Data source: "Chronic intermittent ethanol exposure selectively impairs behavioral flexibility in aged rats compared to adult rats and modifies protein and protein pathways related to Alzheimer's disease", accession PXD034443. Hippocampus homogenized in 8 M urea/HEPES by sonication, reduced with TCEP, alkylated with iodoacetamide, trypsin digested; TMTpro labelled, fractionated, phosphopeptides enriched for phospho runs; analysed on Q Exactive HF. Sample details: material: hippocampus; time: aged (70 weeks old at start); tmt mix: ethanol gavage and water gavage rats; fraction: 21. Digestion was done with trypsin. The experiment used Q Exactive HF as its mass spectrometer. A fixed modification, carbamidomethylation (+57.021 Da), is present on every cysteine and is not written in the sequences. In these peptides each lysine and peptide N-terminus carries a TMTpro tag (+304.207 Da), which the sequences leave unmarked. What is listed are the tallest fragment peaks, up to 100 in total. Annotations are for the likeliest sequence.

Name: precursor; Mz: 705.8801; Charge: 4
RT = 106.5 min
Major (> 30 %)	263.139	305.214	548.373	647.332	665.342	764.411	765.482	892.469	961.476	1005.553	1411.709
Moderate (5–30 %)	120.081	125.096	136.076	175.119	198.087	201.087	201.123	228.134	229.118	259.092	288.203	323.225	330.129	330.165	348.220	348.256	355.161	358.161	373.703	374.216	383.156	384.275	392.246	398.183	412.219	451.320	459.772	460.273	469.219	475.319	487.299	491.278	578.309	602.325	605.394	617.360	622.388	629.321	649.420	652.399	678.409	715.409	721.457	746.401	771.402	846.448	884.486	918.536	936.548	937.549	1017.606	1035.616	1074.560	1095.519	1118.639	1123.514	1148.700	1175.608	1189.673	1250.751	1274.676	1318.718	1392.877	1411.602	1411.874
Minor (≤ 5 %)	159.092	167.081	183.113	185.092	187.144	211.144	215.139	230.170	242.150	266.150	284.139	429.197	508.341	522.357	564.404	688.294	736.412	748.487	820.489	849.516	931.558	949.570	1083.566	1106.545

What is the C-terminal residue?
R, arginine.

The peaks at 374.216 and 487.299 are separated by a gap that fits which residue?
Here the gap is 113.083, a match for leucine or isoleucine (L/I) with its residue mass of 113.084.

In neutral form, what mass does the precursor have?
2819.491 Da, calculated as (m/z − 1.00728) × 4.

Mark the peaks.
| m/z | ion |
|---|---|
| 175.12 | y1 +R |
| 374.22 | y4 +GAA |
| 487.30 | y5 +L |
| 602.33 | y6 +D |
| 715.41 | y7 +L |
| 846.45 | y8 +M |
| 961.48 | y9 +D |
| 1074.56 | y10 +L |
| 1175.61 | y11 +T |
| 1274.68 | y12 +V |
| 491.28 | b2 +AD |
| 578.31 | b3 +S |
| 665.34 | b4 +S |
| 764.41 | b5 +V |
| 892.47 | b6 +Q |
| 1005.55 | b7 +L |
| 1118.64 | b8 +L |
| 1189.67 | b9 +A |
| 1318.72 | b10 +E |
| 647.33 | b4-H2O |
| 746.40 | b5-H2O |
| 348.26 | a1 |
| 736.41 | a5 |
| 242.15 | LGA internal |
| 330.13 | AEE internal |
| 330.17 | TLD internal |
| 358.16 | EEV internal |
| 429.20 | AEEV internal |
| 305.21 | cleaved tag |

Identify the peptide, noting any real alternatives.
ADSSVQLLAEEVVTLDMLDLGAAR
Confidence: 0.99

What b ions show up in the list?
b2, b3, b4, b5, b6, b7, b8, b9 and b10.

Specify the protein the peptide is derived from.
ATP synthase F(1) complex subunit delta, mitochondrial (Atp5f1d, P35434), residues 108 to 131 (other genes whose proteins hold it: 1).